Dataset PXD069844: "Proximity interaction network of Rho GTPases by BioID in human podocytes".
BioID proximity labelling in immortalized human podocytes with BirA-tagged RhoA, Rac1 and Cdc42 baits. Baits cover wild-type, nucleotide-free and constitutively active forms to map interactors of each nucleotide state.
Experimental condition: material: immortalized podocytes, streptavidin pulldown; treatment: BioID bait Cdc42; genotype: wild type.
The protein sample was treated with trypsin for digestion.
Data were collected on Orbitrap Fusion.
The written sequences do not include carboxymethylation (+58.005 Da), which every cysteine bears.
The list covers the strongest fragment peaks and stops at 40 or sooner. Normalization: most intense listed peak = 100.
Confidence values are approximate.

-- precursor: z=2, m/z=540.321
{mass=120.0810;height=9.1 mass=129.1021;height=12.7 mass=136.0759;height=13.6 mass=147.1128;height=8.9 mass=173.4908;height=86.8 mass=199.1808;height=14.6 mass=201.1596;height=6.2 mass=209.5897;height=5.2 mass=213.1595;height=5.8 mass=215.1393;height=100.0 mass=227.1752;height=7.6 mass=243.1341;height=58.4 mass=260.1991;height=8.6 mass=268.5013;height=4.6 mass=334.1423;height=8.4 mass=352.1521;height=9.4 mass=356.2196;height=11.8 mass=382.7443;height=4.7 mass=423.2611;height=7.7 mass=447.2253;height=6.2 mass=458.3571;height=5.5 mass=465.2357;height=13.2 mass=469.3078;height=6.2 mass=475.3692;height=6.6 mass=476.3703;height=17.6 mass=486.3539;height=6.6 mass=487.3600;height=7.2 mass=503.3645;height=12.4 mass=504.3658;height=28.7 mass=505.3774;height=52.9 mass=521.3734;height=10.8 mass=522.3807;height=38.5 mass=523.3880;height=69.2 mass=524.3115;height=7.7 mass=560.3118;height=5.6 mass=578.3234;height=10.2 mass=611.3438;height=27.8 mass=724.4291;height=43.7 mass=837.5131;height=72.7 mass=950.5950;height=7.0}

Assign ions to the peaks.
m/z 215.1393: a2
m/z 837.5131: y7
m/z 243.1341: b2
m/z 724.4291: y6
m/z 611.3438: y5
m/z 199.1808: int. LL-CO
m/z 136.0759: Y immonium
m/z 465.2357: int. YLTS
m/z 129.1021: y1-H2O
m/z 356.2196: b3
m/z 147.1128: y1
m/z 227.1752: int. LL
m/z 950.5950: y8
m/z 469.3078: b4

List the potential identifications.
  Q[Deamidated]LLLYLTSK, probability 0.98

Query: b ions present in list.
b2, b3 and b4.